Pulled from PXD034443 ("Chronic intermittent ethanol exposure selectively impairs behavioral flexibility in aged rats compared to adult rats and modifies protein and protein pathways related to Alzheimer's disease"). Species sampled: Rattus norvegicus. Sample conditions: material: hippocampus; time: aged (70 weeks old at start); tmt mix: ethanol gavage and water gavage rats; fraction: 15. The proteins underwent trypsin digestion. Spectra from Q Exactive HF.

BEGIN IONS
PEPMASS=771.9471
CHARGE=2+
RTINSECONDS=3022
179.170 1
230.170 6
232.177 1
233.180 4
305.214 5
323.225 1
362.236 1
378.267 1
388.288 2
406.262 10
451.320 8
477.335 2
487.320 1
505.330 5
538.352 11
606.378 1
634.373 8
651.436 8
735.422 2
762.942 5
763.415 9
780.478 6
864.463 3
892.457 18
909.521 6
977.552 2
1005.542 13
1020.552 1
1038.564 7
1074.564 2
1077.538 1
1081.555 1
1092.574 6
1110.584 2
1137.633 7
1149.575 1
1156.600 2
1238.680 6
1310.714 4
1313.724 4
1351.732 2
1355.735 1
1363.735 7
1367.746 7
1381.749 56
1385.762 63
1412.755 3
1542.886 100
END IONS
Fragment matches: 451.320 [y1 +K(+304.21)], 538.352 [y2 +S], 651.436 [y3 +L], 780.478 [y4 +E], 909.521 [y5 +E], 1038.564 [y6 +E], 1137.633 [y7 +V], 406.262 [b1 +(+304.21)-T], 505.330 [b2 +V], 634.373 [b3 +E], 763.415 [b4 +E], 892.457 [b5 +E], 1005.542 [b6 +L], 1092.574 [b7 +S], 1020.552 [y6-H2O], 487.320 [b2-H2O], 1074.564 [b7-H2O], 378.267 [a1], 477.335 [a2], 606.378 [a3], 735.422 [a4], 864.463 [a5], 977.552 [a6], 762.942 [precursor-H2O(2+)], 1542.886 [precursor], 305.214 [whole tag]
Sequence: (+304.21)-TVEEELSK(+304.21)
How sure: 0.99
Calculated mass: 1541.8798 Da
Mass error: -0.1 ppm
Matched intensity: 58%
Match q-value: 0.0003
Protein match: Protein phosphatase inhibitor 2 (Ppp1r2, P50411)
Position in protein: 35-42
Observed mass: 1541.880 Da